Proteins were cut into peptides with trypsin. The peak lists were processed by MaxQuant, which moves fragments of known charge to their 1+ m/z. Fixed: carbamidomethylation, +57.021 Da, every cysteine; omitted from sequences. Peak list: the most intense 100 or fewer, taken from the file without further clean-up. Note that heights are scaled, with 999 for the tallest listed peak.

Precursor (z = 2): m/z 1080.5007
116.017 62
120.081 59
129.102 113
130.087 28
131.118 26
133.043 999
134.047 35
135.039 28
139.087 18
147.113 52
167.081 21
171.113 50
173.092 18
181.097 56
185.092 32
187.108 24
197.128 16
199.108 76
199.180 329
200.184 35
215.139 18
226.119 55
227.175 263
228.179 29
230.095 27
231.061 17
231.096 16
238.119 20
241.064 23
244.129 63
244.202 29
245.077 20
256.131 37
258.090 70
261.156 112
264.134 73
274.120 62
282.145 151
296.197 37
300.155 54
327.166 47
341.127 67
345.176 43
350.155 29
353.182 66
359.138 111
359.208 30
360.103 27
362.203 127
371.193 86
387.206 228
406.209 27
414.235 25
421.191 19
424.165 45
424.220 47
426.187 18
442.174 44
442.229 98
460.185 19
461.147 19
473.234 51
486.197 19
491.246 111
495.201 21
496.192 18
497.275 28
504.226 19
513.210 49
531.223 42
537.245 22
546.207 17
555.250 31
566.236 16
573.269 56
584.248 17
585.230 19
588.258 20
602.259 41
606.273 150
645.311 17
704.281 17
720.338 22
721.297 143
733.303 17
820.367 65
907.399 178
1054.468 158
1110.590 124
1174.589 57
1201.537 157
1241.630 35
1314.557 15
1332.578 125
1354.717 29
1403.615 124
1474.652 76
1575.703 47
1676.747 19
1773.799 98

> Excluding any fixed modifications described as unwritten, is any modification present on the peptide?
No, none to report.

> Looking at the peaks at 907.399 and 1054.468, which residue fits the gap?
For a gap of 147.069, the match is phenylalanine (F), with residue mass 147.068.

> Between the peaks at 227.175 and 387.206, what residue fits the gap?
Gap 160.031: cysteine (C) with carbamidomethylation, residue mass 160.031.

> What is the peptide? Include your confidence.
LLCPTTAAMFFSVDDETNK, very high, 99%

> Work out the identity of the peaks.
133.043,imm(C(cam))
199.180,a2
227.175,b2
387.206,b3
907.399,y8
1054.468,y9
1201.537,y10
282.145,internal PTT-18
606.273,y5
721.297,y6
362.203,y3
1332.578,y11
1403.615,y12
129.102,y1-18
261.156,y2
359.138,internal CPT
491.246,y4
442.229,internal PTTAA
1773.799,y16
371.193,internal PTTA
1474.652,y13
199.108,internal PT
258.090,internal CP
341.127,internal CPT-18
820.367,y7
244.129,y2-17
274.120,internal LC
120.081,imm(F)
573.269,internal PTTAAM
181.097,internal PT-18
300.155,internal PTT
147.113,y1
473.234,y4-18
171.113,internal PT-28
1575.703,y14
345.176,y3-17
134.047,imm(C(cam))+i
200.184,a2+i
359.208,a3
228.179,b2+i
350.155,internal AMF
130.087,y1-17
360.103,internal DDE
230.095,internal CP-28
187.108,internal SV
245.077,internal DE
588.258,y5-18
1676.747,y15
460.185,internal CPTT
421.191,internal AAMF
426.187,internal MFF
173.092,internal TA
231.061,internal DD
231.096,internal ET
1314.557,y11-18

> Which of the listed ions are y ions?
y1, y2, y3, y4, y5, y6, y7, y8, y9, y10, y11, y12, y13, y14, y15 and y16.

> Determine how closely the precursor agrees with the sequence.
m/z calculated: 1080.5030. Resulting error: -2.1 ppm.

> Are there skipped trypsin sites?
No, none.